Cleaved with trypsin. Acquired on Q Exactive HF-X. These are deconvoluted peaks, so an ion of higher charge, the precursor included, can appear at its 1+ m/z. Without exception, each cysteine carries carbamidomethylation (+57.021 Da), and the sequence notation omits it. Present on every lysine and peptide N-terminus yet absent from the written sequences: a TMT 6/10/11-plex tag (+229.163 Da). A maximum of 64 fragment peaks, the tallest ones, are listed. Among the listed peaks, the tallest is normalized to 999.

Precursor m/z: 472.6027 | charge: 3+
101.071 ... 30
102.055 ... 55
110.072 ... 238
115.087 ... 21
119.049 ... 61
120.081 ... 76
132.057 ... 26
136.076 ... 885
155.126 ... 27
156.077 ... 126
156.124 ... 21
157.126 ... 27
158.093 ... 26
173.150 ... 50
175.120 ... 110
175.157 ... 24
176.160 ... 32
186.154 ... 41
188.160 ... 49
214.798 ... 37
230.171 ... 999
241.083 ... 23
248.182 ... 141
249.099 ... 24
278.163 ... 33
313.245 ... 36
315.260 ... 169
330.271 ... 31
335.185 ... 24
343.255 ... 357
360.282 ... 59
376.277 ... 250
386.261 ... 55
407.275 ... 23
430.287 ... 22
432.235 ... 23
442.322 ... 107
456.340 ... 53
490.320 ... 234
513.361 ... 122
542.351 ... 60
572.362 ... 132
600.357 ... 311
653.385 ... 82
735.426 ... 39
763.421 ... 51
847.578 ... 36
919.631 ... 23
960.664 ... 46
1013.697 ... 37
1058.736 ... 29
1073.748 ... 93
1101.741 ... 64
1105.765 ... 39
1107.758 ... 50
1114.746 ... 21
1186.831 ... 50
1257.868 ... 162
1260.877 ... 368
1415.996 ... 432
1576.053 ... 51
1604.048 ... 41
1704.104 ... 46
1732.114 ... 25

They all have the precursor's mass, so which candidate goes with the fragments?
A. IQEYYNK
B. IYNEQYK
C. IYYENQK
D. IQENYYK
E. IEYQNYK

A
Matching b and y ions: 6 for A, 2 for B, 2 for C, 3 for D and 4 for E.

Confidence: 0.95
Peak identities: 230.171 cleaved tag, 136.076 imm Y, 343.255 b1, 600.357 b3, 376.277 y1, 490.320 y2, 315.260 a1, 572.362 a3, 653.385 y3, 102.055 imm E, 763.421 b4, 735.426 a4, 101.071 imm Q